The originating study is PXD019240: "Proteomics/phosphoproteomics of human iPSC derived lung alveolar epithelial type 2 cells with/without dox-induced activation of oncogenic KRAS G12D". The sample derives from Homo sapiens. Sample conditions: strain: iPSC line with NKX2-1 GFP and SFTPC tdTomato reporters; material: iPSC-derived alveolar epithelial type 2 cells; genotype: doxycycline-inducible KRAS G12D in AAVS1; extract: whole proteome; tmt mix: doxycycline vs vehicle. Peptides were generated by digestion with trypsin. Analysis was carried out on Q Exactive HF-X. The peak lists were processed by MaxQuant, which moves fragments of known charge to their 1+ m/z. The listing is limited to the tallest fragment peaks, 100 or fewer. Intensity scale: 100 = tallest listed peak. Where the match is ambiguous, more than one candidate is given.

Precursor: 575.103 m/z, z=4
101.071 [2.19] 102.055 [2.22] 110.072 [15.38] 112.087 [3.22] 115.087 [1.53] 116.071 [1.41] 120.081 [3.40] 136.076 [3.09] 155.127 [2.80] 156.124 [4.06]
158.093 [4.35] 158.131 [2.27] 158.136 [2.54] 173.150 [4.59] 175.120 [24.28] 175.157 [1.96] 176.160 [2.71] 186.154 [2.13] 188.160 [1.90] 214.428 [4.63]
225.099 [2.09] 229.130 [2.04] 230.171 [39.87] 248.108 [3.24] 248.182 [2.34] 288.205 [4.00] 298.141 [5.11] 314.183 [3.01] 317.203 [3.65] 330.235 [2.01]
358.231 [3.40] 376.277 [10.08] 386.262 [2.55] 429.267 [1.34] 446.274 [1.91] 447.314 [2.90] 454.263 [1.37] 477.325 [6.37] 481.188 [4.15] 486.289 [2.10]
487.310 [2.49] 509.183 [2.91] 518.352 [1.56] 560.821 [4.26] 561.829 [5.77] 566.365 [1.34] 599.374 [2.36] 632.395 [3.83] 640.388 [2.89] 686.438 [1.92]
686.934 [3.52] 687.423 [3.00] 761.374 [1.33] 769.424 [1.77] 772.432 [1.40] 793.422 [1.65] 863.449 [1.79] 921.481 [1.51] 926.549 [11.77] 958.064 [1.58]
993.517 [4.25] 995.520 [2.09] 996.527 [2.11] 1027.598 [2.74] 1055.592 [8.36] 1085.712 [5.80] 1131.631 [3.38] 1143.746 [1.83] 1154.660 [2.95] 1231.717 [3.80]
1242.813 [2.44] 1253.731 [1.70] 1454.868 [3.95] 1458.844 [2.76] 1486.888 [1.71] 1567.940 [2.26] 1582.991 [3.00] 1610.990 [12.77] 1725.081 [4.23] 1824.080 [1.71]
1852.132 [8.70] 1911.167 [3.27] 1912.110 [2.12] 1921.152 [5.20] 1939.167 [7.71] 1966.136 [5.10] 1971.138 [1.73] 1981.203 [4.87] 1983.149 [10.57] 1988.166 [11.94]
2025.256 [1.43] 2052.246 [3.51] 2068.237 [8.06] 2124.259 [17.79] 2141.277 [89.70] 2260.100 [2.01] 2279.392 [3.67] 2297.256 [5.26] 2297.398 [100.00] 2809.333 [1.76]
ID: [TMT6plex]-SHK[TMT6plex]DEVVK[TMT6plex]IQSLAR
Probability correct: 99%
Alternative assignments: -
Chemical formula: C93[13C]12H180N25[15N]3O28
Monoisotopic mass: 2296.3835 Da
Share of listed intensity explained: 46%
Bond coverage: 12 of 13
Protein: Ras GTPase-activating-like protein IQGAP1 (IQGAP1, P46940)
Location: 804-817
Measured neutral mass: 2296.383 Da
Order not shown by the fragments: I9-Q10
Assignments: y1 (175.12), y4 (446.27), y6 (687.42), y8 (1143.75), y9 (1242.81), y10²⁺ (686.44), y11 (1486.89), y13 (1981.20), b1 (317.20), b2 (454.26), b4 (926.55), b5 (1055.59), b6 (1154.66), b7 (1253.73), b8 (1610.99), b10 (1852.13), b11 (1939.17), b12 (2052.25), y1-NH3 (158.09), y2-NH3 (229.13), b11-H2O (1921.15), a5 (1027.60), a8 (1582.99), a11 (1911.17), parent (2297.40), imm. Q (101.07), imm. E (102.06), imm. H (110.07), imm. R-NH3 (112.09), intact tag (230.17)